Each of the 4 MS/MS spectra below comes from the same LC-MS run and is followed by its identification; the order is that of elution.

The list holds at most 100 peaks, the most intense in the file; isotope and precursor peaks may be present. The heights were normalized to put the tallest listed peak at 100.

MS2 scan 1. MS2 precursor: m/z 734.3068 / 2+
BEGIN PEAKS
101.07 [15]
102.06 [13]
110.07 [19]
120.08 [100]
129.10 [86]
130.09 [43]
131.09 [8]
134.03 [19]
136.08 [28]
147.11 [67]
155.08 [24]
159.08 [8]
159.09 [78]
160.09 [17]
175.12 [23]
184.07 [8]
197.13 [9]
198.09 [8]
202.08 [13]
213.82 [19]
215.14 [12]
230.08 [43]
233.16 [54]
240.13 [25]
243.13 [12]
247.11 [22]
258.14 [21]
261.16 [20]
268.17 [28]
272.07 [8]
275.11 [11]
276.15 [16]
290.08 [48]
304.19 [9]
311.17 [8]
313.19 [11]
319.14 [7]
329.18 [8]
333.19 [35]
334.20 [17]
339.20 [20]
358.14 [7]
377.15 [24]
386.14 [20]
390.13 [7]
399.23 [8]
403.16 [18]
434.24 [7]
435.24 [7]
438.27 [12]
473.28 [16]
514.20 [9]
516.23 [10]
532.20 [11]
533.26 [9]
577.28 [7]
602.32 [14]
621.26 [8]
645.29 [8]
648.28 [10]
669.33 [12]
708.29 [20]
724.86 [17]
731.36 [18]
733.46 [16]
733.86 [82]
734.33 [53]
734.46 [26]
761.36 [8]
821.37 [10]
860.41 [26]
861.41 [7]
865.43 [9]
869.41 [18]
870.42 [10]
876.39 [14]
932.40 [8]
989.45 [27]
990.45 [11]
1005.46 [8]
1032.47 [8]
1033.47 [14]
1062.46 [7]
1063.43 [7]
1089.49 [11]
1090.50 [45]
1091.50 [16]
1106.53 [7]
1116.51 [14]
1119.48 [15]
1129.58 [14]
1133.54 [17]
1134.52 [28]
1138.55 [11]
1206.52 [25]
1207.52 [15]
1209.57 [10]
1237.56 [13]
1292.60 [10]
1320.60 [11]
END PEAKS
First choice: LC(cm)DEQLSSQSHY 85%
Modifications: carboxymethylation on C2 | Precursor error: +0.5 ppm | Cleavages seen: 6 of 11
Fragment assignments:
  319.14 y2
  621.26 y5
  708.29 y6
  821.37 y7
  275.11 b2
  390.13 b3
  932.40 y8-NH3
  247.11 a2
  101.07 imm. Q
  102.06 imm. E
  110.07 imm. H
  136.08 imm. Y

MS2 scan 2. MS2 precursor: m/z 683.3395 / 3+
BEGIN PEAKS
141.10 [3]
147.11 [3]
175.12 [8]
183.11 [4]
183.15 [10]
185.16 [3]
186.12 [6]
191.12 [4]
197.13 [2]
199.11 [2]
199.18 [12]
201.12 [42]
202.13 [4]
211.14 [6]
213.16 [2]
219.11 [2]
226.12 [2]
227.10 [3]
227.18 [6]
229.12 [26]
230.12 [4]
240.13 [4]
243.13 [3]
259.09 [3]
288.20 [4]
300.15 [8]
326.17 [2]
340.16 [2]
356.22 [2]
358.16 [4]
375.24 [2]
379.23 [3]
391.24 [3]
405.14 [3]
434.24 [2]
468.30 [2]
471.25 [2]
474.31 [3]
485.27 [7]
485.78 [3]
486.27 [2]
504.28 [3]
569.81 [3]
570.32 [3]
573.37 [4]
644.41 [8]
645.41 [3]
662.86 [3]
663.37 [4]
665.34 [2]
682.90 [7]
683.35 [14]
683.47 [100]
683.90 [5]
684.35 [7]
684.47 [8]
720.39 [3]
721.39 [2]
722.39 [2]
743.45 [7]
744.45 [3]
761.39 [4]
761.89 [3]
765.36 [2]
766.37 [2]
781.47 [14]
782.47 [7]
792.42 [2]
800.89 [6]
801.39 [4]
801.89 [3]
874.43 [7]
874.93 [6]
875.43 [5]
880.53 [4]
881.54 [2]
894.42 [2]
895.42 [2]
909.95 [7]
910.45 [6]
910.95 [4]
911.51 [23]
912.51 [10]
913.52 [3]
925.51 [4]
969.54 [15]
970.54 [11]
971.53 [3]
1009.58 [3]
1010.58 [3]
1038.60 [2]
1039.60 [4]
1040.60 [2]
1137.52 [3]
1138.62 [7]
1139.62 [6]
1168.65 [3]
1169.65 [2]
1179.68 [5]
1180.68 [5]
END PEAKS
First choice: DLAFC(cm)DGVEKPGPRPPYK as its M+1 isotope 99%
Modifications: carboxymethylation on C5 | Cleavages seen: 10 of 17
Fragment assignments:
  147.11 y1
  504.28 y4
  911.51 y8
  1039.60 y9
  1168.65 y10
  662.86 y12(2+)
  720.39 y13(2+)
  800.89 y14(2+)
  874.43 y15(2+)
  909.95 y16(2+)
  229.12 b2
  300.15 b3
  486.27 y4-H2O
  201.12 a2
  202.13 a2+i
  230.12 b2+i
  801.39 y14(2+)+i
  801.89 y14(2+)+2i
  874.93 y15(2+)+i
  875.43 y15(2+)+2i
  910.45 y16(2+)+i
  910.95 y16(2+)+2i
  912.51 y8+i
  913.52 y8+2i
  1040.60 y9+i
  1169.65 y10+i

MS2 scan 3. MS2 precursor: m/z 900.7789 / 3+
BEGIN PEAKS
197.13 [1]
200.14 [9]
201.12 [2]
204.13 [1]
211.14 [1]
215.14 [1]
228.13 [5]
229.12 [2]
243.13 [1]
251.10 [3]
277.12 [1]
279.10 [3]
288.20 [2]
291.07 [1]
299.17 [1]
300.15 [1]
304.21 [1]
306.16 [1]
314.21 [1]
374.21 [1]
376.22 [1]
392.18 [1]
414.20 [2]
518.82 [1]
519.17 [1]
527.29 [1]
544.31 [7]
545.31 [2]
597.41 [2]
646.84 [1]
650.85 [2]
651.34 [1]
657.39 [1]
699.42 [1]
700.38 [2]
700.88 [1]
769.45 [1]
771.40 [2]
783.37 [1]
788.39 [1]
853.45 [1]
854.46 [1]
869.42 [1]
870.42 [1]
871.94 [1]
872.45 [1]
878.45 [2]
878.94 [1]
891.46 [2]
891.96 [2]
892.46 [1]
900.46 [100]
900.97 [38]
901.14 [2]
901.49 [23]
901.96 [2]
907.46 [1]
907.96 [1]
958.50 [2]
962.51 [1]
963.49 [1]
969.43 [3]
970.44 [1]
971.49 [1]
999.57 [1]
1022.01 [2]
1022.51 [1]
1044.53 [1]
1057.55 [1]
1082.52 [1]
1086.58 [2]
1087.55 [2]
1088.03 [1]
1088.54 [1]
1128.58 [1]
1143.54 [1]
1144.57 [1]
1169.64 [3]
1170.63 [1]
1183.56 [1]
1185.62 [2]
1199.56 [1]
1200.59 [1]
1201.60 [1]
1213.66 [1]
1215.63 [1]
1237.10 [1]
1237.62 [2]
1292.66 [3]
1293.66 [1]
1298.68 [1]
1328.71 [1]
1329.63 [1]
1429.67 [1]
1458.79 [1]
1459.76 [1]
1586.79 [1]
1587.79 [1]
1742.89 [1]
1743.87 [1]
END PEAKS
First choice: NIADLMTQAGVEELEGEN(deam)KIPATQK 85%
Modifications: deamidation on N18 | Precursor error: -6.5 ppm | Cleavages seen: 15 of 24
Fragment assignments:
  376.22 y3
  544.31 y5
  657.39 y6
  1086.58 y10
  1215.63 y11
  1328.71 y12
  1586.79 y14
  1742.89 y16
  871.94 y16(2+)
  907.46 y17(2+)
  971.49 y18(2+)
  1022.01 y19(2+)
  1087.55 y20(2+)
  1237.10 y23(2+)
  228.13 b2
  299.17 b3
  414.20 b4
  527.29 b5
  869.42 b8-H2O
  200.14 a2
  300.15 IAD internal
  545.31 y5+i
  870.42 b8-H2O+i
  907.96 y17(2+)+i
  1022.51 y19(2+)+i
  1587.79 y14+i

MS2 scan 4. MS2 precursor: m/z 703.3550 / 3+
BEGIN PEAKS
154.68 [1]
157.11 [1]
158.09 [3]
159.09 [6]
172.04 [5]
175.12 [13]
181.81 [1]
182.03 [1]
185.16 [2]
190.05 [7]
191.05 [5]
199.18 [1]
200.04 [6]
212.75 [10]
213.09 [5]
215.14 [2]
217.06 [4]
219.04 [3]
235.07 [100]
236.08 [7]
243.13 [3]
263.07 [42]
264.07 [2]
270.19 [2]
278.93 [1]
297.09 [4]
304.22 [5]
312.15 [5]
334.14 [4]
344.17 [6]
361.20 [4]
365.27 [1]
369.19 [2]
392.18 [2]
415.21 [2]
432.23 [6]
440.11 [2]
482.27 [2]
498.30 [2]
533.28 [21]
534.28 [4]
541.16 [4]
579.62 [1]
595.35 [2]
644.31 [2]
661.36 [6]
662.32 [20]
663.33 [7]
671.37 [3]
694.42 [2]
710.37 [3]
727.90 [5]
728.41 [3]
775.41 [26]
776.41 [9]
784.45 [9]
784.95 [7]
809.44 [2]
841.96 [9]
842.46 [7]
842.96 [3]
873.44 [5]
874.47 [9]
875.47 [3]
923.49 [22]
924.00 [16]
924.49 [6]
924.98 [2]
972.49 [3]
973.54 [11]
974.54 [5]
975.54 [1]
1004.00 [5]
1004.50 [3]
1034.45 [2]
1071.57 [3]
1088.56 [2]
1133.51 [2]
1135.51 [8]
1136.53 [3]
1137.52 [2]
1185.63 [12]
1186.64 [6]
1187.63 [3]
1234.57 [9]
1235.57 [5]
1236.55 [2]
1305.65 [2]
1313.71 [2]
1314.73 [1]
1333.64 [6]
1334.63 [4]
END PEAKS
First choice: TC(cm)YDLLRPDVVLETAWR 99%
Modifications: carboxymethylation on C2 | Precursor error: +1.1 ppm | Cleavages seen: 16 of 16
Fragment assignments:
  175.12 y1
  361.20 y2
  432.23 y3
  533.28 y4
  662.32 y5
  775.41 y6
  874.47 y7
  973.54 y8
  1088.56 y9
  1185.63 y10
  671.37 y11(2+)
  727.90 y12(2+)
  784.45 y13(2+)
  841.96 y14(2+)
  923.49 y15(2+)
  1004.00 y16(2+)
  263.07 b2
  541.16 b4
  1135.51 b9
  1234.57 b10
  1333.64 b11
  157.11 y1-H2O
  158.09 y1-NH3
  344.17 y2-NH3
  415.21 y3-NH3
  644.31 y5-H2O
  235.07 a2
  1305.65 a11
  213.09 PD internal
  215.14 LE-CO internal
  243.13 LE internal
  270.19 LR internal
  312.15 PDV internal
  369.19 RPD internal
  392.18 YDL internal
  440.11 C(cm)YD internal
  482.27 LRPD internal
  498.30 DLLR internal
  159.09 imm. W
  236.08 a2+i
  264.07 b2+i
  534.28 y4+i
  663.33 y5+i
  728.41 y12(2+)+i
  776.41 y6+i
  842.46 y14(2+)+i
  842.96 y14(2+)+2i
  924.00 y15(2+)+i
  924.49 y15(2+)+2i
  974.54 y8+i
  975.54 y8+2i
  1004.50 y16(2+)+i
  1186.64 y10+i
  1334.63 b11+i

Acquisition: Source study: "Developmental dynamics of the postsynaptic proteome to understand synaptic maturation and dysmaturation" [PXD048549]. Species listed for the study: Callithrix jacchus and Mus musculus. Sample conditions: health: normal; time: adult; extract: postsynaptic density fraction. Proteolytic enzyme: trypsin. The mass spectrometer used was Q Exactive HF-X, with HCD as the fragmentation method.